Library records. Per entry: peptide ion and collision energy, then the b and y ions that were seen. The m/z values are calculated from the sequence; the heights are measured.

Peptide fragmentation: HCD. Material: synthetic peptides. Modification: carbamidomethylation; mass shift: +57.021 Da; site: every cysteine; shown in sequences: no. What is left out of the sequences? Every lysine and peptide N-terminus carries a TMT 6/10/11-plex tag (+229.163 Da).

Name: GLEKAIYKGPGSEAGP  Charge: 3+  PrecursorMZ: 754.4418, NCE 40
m/z 116.071 intensiteit 89 y1+
m/z 173.092 intensiteit 100 y2+
m/z 244.129 intensiteit 8 y3+
m/z 287.192 intensiteit 21 b1+
m/z 400.276 intensiteit 23 b2+
m/z 443.792 intensiteit 34 b4++
m/z 479.310 intensiteit 63 b5++
m/z 529.318 intensiteit 37 b3+
m/z 535.852 intensiteit 48 b6++
m/z 614.278 intensiteit 15 y7+
m/z 617.384 intensiteit 23 b7++
m/z 671.299 intensiteit 23 y8+
m/z 796.013 intensiteit 35 b8++
m/z 824.524 intensiteit 21 b9++
m/z 867.004 intensiteit 18 y13++
m/z 886.576 intensiteit 21 b4+
m/z 901.561 intensiteit 8 b11++
m/z 931.525 intensiteit 37 y14++
m/z 945.077 intensiteit 15 b12++
m/z 957.613 intensiteit 27 b5+
m/z 1009.598 intensiteit 26 b13++
m/z 1028.557 intensiteit 18 y9+
m/z 1045.117 intensiteit 18 b14++
m/z 1070.697 intensiteit 27 b6+
m/z 1191.621 intensiteit 16 y10+
m/z 1233.761 intensiteit 13 b7+

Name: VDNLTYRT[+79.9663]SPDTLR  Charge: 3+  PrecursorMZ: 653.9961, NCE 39
m/z 175.119 intensiteit 98 y1+
m/z 288.203 intensiteit 8 y2+
m/z 301.169 intensiteit 3 y5++
m/z 329.239 intensiteit 18 b1+
m/z 389.251 intensiteit 100 y3+
m/z 444.266 intensiteit 47 b2+
m/z 504.278 intensiteit 5 y4+
m/z 546.306 intensiteit 21 b7++
m/z 558.308 intensiteit 51 b3+
m/z 601.330 intensiteit 33 y5+
m/z 636.813 intensiteit 3 b8++
m/z 671.393 intensiteit 26 b4+
m/z 688.362 intensiteit 29 y6+
m/z 772.440 intensiteit 26 b5+
m/z 786.369 intensiteit 7 b11++
m/z 935.504 intensiteit 17 b6+

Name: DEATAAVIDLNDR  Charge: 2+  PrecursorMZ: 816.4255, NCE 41
m/z 175.119 intensiteit 90 y1+
m/z 290.146 intensiteit 8 y2+
m/z 345.197 intensiteit 46 b1+
m/z 404.189 intensiteit 6 y3+
m/z 474.240 intensiteit 40 b2+
m/z 517.273 intensiteit 100 y4+
m/z 545.277 intensiteit 20 b3+
m/z 632.300 intensiteit 9 y5+
m/z 646.325 intensiteit 24 b4+
m/z 717.362 intensiteit 39 b5+
m/z 788.399 intensiteit 70 b6+
m/z 887.467 intensiteit 23 b7+
m/z 915.489 intensiteit 10 y8+
m/z 986.527 intensiteit 8 y9+
m/z 1000.551 intensiteit 5 b8+
m/z 1115.578 intensiteit 12 b9+
m/z 1158.611 intensiteit 7 y11+
m/z 1287.654 intensiteit 12 y12+

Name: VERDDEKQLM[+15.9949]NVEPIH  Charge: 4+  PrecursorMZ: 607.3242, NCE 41
m/z 156.077 intensiteit 100 y1+
m/z 269.161 intensiteit 4 y2+
m/z 329.239 intensiteit 2 b1+
m/z 365.208 intensiteit 4 b4++
m/z 366.214 intensiteit 9 y3+
m/z 422.722 intensiteit 15 b5++
m/z 444.250 intensiteit 4 b7+++
m/z 458.281 intensiteit 3 b2+
m/z 486.937 intensiteit 9 b8+++
m/z 524.631 intensiteit 9 b9+++
m/z 573.643 intensiteit 6 b10+++
m/z 611.657 intensiteit 17 b11+++
m/z 644.680 intensiteit 5 b12+++
m/z 665.872 intensiteit 1 b7++
m/z 687.694 intensiteit 8 b13+++
m/z 720.045 intensiteit 1 b14+++
m/z 729.409 intensiteit 2 b4+
m/z 729.901 intensiteit 3 b8++
m/z 786.443 intensiteit 4 b9++
m/z 844.436 intensiteit 4 b5+
m/z 916.982 intensiteit 2 b11++
m/z 1031.038 intensiteit 1 b13++

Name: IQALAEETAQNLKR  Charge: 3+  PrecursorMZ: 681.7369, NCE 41
m/z 175.119 intensiteit 56 y1+
m/z 266.692 intensiteit 3 y2++
m/z 323.234 intensiteit 7 y3++
m/z 343.254 intensiteit 76 b1+
m/z 380.256 intensiteit 5 y4++
m/z 444.285 intensiteit 5 y5++
m/z 471.313 intensiteit 82 b2+
m/z 479.803 intensiteit 11 y6++
m/z 530.327 intensiteit 39 y7++
m/z 532.377 intensiteit 8 y2+
m/z 542.350 intensiteit 100 b3+
m/z 594.849 intensiteit 23 y8++
m/z 645.461 intensiteit 7 y3+
m/z 655.434 intensiteit 88 b4+
m/z 659.370 intensiteit 11 y9++
m/z 694.888 intensiteit 25 y10++
m/z 726.471 intensiteit 74 b5+
m/z 751.430 intensiteit 21 y11++
m/z 759.504 intensiteit 12 y4+
m/z 786.949 intensiteit 27 y12++
m/z 850.978 intensiteit 39 y13++
m/z 855.514 intensiteit 55 b6+
m/z 887.562 intensiteit 13 y5+
m/z 958.600 intensiteit 21 y6+
m/z 984.556 intensiteit 30 b7+
m/z 1059.647 intensiteit 23 y7+
m/z 1085.604 intensiteit 12 b8+
m/z 1156.641 intensiteit 7 b9+
m/z 1188.690 intensiteit 21 y8+
m/z 1284.700 intensiteit 3 b10+
m/z 1317.732 intensiteit 22 y9+
m/z 1388.770 intensiteit 37 y10+
m/z 1398.743 intensiteit 5 b11+
m/z 1501.854 intensiteit 18 y11+
m/z 1511.827 intensiteit 3 b12+
m/z 1572.891 intensiteit 14 y12+
m/z 1700.949 intensiteit 3 y13+

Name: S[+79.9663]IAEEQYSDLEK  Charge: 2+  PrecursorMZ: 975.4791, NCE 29
m/z 376.276 intensiteit 79 y1+
m/z 397.169 intensiteit 42 b1+
m/z 505.318 intensiteit 27 y2+
m/z 510.253 intensiteit 5 b2+
m/z 581.290 intensiteit 26 b3+
m/z 618.402 intensiteit 100 y3+
m/z 710.332 intensiteit 27 b4+
m/z 733.429 intensiteit 17 y4+
m/z 820.461 intensiteit 40 y5+
m/z 839.375 intensiteit 18 b5+
m/z 967.434 intensiteit 24 b6+
m/z 983.525 intensiteit 35 y6+
m/z 1111.583 intensiteit 26 y7+
m/z 1130.497 intensiteit 6 b7+
m/z 1240.626 intensiteit 25 y8+
m/z 1332.556 intensiteit 12 b9+
m/z 1369.668 intensiteit 17 y9+
m/z 1440.706 intensiteit 24 y10+
m/z 1553.790 intensiteit 15 y11+
m/z 1574.682 intensiteit 6 b11+

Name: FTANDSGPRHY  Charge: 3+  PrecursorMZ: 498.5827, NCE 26
m/z 182.081 intensiteit 35 y1+
m/z 286.651 intensiteit 13 y4++
m/z 315.161 intensiteit 14 y5++
m/z 319.140 intensiteit 7 y2+
m/z 358.677 intensiteit 94 y6++
m/z 377.239 intensiteit 8 b1+
m/z 416.191 intensiteit 12 y7++
m/z 473.212 intensiteit 11 y8++
m/z 478.286 intensiteit 32 b2+
m/z 549.323 intensiteit 61 b3+
m/z 572.294 intensiteit 39 y4+
m/z 588.304 intensiteit 51 b9++
m/z 629.315 intensiteit 71 y5+
m/z 656.833 intensiteit 86 b10++
m/z 663.366 intensiteit 41 b4+
m/z 716.347 intensiteit 47 y6+
m/z 778.393 intensiteit 100 b5+
m/z 831.374 intensiteit 26 y7+
m/z 865.425 intensiteit 7 b6+
m/z 922.447 intensiteit 9 b7+
m/z 945.417 intensiteit 8 y8+

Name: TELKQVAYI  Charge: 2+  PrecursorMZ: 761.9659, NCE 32
m/z 295.165 intensiteit 4 y2+
m/z 331.218 intensiteit 5 b1+
m/z 460.260 intensiteit 9 b2+
m/z 465.805 intensiteit 9 b4++
m/z 529.834 intensiteit 30 b5++
m/z 573.345 intensiteit 4 b3+
m/z 579.368 intensiteit 63 b6++
m/z 614.887 intensiteit 100 b7++
m/z 696.419 intensiteit 61 b8++
m/z 930.602 intensiteit 2 b4+
m/z 950.587 intensiteit 3 y6+
m/z 1058.661 intensiteit 2 b5+
m/z 1063.671 intensiteit 3 y7+
m/z 1157.729 intensiteit 1 b6+
m/z 1192.714 intensiteit 3 y8+
m/z 1228.767 intensiteit 2 b7+

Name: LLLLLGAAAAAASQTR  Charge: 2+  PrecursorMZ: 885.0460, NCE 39
m/z 175.119 intensiteit 10 y1+
m/z 343.254 intensiteit 84 b1+
m/z 456.338 intensiteit 100 b2+
m/z 491.257 intensiteit 2 y4+
m/z 569.422 intensiteit 98 b3+
m/z 682.506 intensiteit 29 b4+
m/z 704.369 intensiteit 3 y7+
m/z 775.406 intensiteit 2 y8+
m/z 795.591 intensiteit 8 b5+
m/z 846.443 intensiteit 4 y9+
m/z 852.612 intensiteit 5 b6+
m/z 917.480 intensiteit 3 y10+
m/z 923.649 intensiteit 4 b7+
m/z 974.501 intensiteit 19 y11+
m/z 994.686 intensiteit 4 b8+
m/z 1087.585 intensiteit 15 y12+
m/z 1200.670 intensiteit 8 y13+
m/z 1313.754 intensiteit 4 y14+
m/z 1426.838 intensiteit 5 y15+

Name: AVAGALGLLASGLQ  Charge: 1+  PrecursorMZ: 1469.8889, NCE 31
m/z 301.207 intensiteit 33 b1+
m/z 400.276 intensiteit 21 b2+
m/z 471.313 intensiteit 17 b3+
m/z 528.334 intensiteit 19 b4+
m/z 599.371 intensiteit 57 b5+
m/z 712.456 intensiteit 61 b6+
m/z 769.477 intensiteit 62 b7+
m/z 882.561 intensiteit 100 b8+
m/z 995.645 intensiteit 90 b9+
m/z 1066.682 intensiteit 54 b10+
m/z 1153.714 intensiteit 19 b11+

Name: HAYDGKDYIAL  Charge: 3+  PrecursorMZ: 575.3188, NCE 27
m/z 132.102 intensiteit 14 y1+
m/z 203.139 intensiteit 35 y2+
m/z 301.168 intensiteit 4 b3++
m/z 316.223 intensiteit 3 y3+
m/z 358.682 intensiteit 8 b4++
m/z 367.229 intensiteit 4 b1+
m/z 438.266 intensiteit 5 b2+
m/z 565.822 intensiteit 8 b6++
m/z 601.330 intensiteit 3 b3+
m/z 623.335 intensiteit 49 b7++
m/z 704.867 intensiteit 100 b8++
m/z 716.357 intensiteit 3 b4+
m/z 761.409 intensiteit 63 b9++
m/z 796.927 intensiteit 20 b10++